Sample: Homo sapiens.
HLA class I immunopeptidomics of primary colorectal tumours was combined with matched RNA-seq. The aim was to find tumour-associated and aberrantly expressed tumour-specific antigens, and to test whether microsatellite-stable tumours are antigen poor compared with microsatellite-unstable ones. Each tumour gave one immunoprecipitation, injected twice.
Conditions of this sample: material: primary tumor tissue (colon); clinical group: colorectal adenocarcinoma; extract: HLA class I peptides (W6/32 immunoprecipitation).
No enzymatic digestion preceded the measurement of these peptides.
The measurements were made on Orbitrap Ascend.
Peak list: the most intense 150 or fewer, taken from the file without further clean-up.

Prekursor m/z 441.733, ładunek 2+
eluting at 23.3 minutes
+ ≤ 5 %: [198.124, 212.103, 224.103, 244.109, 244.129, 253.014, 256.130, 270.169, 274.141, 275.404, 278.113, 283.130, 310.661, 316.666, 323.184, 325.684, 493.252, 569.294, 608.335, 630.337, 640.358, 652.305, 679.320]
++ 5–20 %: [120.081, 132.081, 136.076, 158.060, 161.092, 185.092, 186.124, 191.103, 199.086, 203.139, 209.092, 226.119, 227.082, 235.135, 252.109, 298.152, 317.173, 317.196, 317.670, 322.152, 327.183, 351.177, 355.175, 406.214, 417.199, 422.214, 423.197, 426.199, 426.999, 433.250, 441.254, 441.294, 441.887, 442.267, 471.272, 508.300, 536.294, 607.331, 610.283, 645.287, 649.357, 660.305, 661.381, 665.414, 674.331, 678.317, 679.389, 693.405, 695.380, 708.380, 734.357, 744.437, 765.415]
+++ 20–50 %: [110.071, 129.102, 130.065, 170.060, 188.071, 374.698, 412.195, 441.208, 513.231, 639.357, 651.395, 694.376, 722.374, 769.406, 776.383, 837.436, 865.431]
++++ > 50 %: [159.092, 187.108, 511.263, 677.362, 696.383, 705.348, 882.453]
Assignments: 110.071 -> immonium H | 159.092 -> immonium W | 161.092 -> y2 | 244.109 -> b2 | 252.109 -> GGH internal | 298.152 -> y3 | 351.177 -> VGGH internal | 355.175 -> y4 | 412.195 -> y5 | 471.272 -> b4 | 511.263 -> y6 | 639.357 -> y7 | 640.358 -> y7 iso1 | 694.376 -> a7 | 695.380 -> a7 iso1 | 696.383 -> y8 | 705.348 -> b7-NH3 | 722.374 -> b7 | 776.383 -> b8-NH3
Best match: WGKVGGHAA
Reliability: 0.99
Monoisotopic mass: 881.4508 Da | Intensity explained: 37% | Bonds covered: 7 of 8 | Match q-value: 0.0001